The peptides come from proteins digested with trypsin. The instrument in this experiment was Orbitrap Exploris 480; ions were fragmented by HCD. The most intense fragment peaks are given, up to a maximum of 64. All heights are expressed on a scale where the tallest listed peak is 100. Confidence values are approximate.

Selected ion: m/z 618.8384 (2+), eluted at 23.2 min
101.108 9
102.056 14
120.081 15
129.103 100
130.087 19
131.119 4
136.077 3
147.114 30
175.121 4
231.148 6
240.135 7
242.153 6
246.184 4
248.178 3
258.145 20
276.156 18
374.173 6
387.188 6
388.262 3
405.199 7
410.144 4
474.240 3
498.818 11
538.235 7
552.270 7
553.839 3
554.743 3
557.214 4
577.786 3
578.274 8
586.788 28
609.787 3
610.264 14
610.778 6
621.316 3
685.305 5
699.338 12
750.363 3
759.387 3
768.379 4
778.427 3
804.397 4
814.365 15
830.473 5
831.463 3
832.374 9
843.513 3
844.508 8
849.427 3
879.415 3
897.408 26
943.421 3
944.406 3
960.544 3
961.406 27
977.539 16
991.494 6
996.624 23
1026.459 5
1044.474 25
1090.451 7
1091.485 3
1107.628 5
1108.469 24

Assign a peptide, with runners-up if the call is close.
KMFEDVVAAVK
Chance of being right: 0.99

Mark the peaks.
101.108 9 a1
102.056 14 imm(E)
120.081 15 imm(F)
129.103 100 y1-H2O
130.087 19 y1-NH3
131.119 4 ?
136.077 3 ?
147.114 30 y1
175.121 4 ?
231.148 6 ?
240.135 7 ?
242.153 6 ?
246.184 4 y2
248.178 3 ?
258.145 20 ?
276.156 18 ?
374.173 6 ?
387.188 6 ?
388.262 3 y4
405.199 7 ?
410.144 4 ?
474.240 3 ?
498.818 11 ?
538.235 7 ?
552.270 7 ?
553.839 3 ?
554.743 3 ?
557.214 4 ?
577.786 3 ?
578.274 8 ?
586.788 28 ?
609.787 3 ?
610.264 14 ?
610.778 6 ?
621.316 3 ?
685.305 5 ?
699.338 12 ?
750.363 3 b6
759.387 3 ?
768.379 4 ?
778.427 3 ?
804.397 4 ?
814.365 15 ?
830.473 5 y8
831.463 3 ?
832.374 9 ?
843.513 3 ?
844.508 8 ?
849.427 3 b7
879.415 3 ?
897.408 26 ?
943.421 3 ?
944.406 3 ?
960.544 3 ?
961.406 27 ?
977.539 16 y9
991.494 6 b9
996.624 23 ?
1026.459 5 ?
1044.474 25 ?
1090.451 7 ?
1091.485 3 ?
1107.628 5 ?
1108.469 24 ?
Probable second peptide in the scan: KFM(ox)DFFEEK (2+), giving y3 (405.199), y4 (552.270), b5 (685.305), y5 (699.338), b6 (832.374), y7 (961.406)